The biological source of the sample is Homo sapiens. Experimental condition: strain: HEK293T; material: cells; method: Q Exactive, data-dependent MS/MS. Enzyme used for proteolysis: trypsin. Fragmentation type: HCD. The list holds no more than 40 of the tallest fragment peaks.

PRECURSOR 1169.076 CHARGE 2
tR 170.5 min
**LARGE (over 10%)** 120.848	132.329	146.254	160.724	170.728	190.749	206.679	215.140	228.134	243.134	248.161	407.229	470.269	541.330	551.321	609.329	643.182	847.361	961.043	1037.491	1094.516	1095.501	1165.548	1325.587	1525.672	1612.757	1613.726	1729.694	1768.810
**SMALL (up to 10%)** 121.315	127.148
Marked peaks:
ion	m/z
y2+	248.16
y9+	1037.49
y10+	1094.52
y11+	1165.55
y12+	1325.59
y14+	1525.67
y15+	1612.76
y17+	1768.81
b2+	243.13
b4+	470.27
b5-H2O+	551.32
b6-NH3+	609.33
a2+	215.14
internal-LN	228.13
Shortlist:
- ELLNVGVSSLC[Carbamidomethyl]AGPYQNTADTK | 90%
Modifications: carbamidomethylation on C11
Molecular formula: C99H161N27O36S
Calculated mass: 2336.1318 Da
Share of listed intensity explained: 60%
Backbone bonds with an ion: 10 of 21
Species: Homo sapiens
Neutral mass: 2336.137 Da
Order taken from the database: E1-L2, L3-N4, G6-V7, S9-L10, P14-D20, T21-K22